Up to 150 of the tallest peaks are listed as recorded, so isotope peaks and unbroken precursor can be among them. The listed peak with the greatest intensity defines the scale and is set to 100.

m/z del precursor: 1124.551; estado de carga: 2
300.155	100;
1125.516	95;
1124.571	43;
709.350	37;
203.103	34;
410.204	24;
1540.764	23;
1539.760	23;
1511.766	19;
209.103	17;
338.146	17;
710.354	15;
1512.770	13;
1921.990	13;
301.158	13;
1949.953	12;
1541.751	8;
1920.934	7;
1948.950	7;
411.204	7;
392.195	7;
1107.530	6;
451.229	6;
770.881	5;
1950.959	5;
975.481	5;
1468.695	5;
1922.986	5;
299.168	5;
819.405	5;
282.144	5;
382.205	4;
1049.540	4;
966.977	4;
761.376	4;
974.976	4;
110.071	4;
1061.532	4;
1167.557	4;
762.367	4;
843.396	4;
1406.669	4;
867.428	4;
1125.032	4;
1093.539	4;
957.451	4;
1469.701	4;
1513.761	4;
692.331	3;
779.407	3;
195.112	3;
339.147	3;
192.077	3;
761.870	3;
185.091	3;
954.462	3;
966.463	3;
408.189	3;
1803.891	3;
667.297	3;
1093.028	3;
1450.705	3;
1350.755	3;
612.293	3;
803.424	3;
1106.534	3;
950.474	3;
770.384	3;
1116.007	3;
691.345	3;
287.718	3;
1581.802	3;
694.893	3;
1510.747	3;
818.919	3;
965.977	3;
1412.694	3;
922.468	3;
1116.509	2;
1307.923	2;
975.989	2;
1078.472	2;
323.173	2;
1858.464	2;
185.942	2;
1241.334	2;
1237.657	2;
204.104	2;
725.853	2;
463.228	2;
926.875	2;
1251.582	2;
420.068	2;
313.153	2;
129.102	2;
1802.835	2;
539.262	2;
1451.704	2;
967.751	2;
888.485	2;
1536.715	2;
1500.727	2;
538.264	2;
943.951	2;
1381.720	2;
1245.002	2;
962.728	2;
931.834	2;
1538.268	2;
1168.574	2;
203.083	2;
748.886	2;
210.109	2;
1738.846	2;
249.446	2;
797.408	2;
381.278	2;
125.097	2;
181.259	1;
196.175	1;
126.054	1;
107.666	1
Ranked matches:
  AHELSEAC(+57.02)LRTLSAPPSQPPS 0.99
Chemical formula: C95H154N28O33S
Share of listed intensity explained: 59%
Peak annotations:
y2+: 203.103
y3+: 300.155
y6+: 612.293
y7+: 709.350
y9+: 867.428
y12+: 1237.657
y13+: 1350.755
y14+: 1510.747
y15+: 1581.802
b2+: 209.103
b3+: 338.146
b4+: 451.229
b5+: 538.264
b6+: 667.297
b10+: 1167.557
b12++: 691.345
b13+: 1468.695
b14+: 1539.760
b14++: 770.384
b15++: 818.919
b18+: 1948.950
b18++: 974.976
y2-H2O+: 185.091
y3-H2O+: 282.144
y4-H2O+: 410.204
y7-NH3+: 692.331
y8-H2O+: 762.367
b11-NH3+: 1251.582
b13-H2O+: 1450.705
b13-H2O++: 725.853
b14-H2O++: 761.376
b17-NH3+: 1803.891
b18-H2O++: 965.977
b18-NH3++: 966.463
a14+: 1511.766
int PP: 195.112
int QPP: 323.173
H immonium: 110.071
y2+ 13C: 204.104
b2+ 13C: 210.109
y3+ 13C: 301.158
b3+ 13C: 339.147
y4-H2O+ 13C: 411.204
y7+ 13C: 710.354
b14-H2O++ 13C: 761.870
b18++ 13C: 975.481
b18++ 13C2: 975.989
b13-H2O+ 13C: 1451.704
b13+ 13C: 1469.701
a14+ 13C: 1512.770
a14+ 13C2: 1513.761
b14+ 13C: 1540.764
b18+ 13C: 1949.953
b18+ 13C2: 1950.959

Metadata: Recorded for this sample: run type: standard. Acquired with HCD fragmentation. Source: synthetic peptides.